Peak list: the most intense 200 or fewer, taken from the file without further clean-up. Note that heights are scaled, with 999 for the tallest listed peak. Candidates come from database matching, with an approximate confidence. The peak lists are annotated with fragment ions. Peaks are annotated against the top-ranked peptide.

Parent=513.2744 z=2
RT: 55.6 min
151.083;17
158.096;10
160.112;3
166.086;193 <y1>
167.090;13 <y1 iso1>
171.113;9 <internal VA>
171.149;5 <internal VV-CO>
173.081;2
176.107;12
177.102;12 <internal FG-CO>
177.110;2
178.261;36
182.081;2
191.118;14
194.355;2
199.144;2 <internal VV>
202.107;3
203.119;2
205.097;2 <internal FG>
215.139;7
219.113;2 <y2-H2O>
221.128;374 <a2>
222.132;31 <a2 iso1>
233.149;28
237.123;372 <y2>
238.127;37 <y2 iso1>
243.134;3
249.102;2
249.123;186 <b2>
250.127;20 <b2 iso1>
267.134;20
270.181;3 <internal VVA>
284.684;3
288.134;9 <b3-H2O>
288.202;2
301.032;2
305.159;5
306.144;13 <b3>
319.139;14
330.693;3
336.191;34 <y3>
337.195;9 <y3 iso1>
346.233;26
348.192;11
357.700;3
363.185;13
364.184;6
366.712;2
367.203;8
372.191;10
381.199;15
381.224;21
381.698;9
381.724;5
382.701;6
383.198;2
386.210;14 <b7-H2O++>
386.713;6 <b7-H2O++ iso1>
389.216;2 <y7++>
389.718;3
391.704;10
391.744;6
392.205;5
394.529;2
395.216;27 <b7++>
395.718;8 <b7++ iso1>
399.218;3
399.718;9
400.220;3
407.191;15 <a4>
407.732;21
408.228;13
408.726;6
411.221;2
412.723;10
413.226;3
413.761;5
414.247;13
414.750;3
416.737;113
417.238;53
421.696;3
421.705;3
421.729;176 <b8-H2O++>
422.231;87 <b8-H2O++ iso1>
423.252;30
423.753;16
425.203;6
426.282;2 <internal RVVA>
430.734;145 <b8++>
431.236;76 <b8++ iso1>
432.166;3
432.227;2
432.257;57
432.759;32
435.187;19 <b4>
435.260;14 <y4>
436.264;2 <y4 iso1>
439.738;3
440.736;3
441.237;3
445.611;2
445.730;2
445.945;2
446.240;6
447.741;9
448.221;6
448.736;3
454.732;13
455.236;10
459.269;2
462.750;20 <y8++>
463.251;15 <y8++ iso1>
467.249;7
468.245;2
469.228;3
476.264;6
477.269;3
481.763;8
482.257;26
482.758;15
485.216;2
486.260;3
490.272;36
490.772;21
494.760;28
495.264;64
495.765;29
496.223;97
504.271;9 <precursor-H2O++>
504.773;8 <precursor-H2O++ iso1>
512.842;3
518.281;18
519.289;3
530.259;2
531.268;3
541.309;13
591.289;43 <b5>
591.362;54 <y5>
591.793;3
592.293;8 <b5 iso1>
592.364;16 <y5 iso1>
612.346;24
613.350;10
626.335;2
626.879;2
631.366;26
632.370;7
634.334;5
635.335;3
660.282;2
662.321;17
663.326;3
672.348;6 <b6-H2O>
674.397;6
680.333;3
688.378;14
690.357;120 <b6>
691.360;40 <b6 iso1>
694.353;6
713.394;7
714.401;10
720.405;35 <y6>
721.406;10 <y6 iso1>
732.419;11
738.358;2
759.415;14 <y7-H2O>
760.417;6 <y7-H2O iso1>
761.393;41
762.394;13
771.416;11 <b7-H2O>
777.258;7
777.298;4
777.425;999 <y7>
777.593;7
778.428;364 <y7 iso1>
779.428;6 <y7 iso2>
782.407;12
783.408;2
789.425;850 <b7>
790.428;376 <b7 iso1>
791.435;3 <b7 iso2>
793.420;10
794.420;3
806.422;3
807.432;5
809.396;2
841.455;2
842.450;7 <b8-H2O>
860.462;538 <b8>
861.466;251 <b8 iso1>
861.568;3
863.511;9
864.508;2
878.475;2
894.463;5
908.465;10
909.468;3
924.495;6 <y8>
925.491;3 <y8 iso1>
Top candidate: TFGERVVAF [99%]
Elemental formula: C48H72N12O13 | Theoretical neutral mass: 1024.5342 Da | Cleavages seen: 8 of 8 | Source protein: Ribonucleoside-diphosphate reductase subunit M2 B (RRM2B, Q7LG56) | Protein positions: 182-190 | Protein's organism: Homo sapiens | Measured neutral mass: 1024.534 Da | Stretches of unproven order: none

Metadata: The sample material stems from Homo sapiens. The sample: material: brain tumor tissue; clinical group: medulloblastoma; extract: HLA class I immunoprecipitation (W6/32). A protease was not used on the sample before the peptides were measured. Mass spectrometer Orbitrap Fusion Lumos, fragmentation CID.